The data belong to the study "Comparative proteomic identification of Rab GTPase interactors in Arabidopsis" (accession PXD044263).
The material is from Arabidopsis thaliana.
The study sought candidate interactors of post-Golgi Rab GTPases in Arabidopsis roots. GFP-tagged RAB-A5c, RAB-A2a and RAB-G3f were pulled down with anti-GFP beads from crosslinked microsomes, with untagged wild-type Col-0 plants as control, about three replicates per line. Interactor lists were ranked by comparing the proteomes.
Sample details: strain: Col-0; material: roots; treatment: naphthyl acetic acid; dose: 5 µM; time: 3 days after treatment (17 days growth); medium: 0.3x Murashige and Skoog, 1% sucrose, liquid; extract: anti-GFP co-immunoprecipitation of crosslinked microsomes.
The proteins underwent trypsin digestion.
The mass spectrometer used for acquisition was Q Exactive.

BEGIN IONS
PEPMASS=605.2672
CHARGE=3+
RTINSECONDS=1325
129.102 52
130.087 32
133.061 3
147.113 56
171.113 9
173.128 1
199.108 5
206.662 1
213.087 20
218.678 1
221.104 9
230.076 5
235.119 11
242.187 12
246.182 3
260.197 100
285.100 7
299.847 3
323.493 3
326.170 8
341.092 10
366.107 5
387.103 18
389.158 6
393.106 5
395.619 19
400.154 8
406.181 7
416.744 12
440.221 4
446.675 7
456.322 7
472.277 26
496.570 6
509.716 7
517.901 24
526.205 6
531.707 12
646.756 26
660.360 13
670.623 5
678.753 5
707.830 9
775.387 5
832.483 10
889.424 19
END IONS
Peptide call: TPHM[+15.9949]SAM[+15.9949]HNDTSPDLK
Match probability: 0.90
Mods: oxidation on M4 and oxidation on M7; Chemical formula: C73H116N22O28S2; Mass error: +1.5 ppm; Bonds covered: 7 of 15; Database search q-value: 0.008; Neutral mass: 1812.780 Da
What each peak is: y2 = 260.197 | y1 = 147.113 | y1-H2O = 129.102 | y1-NH3 = 130.087 | y4 = 472.277 | internal-PD = 213.087 | y8 = 889.424 | y6 = 660.360 | y2-H2O = 242.187 | internal-PH = 235.119 | a2 = 171.113 | internal-PDL = 326.170 | internal-HM[+15.9949] = 285.100 | y7 = 775.387 | internal-ND = 230.076 | b2 = 199.108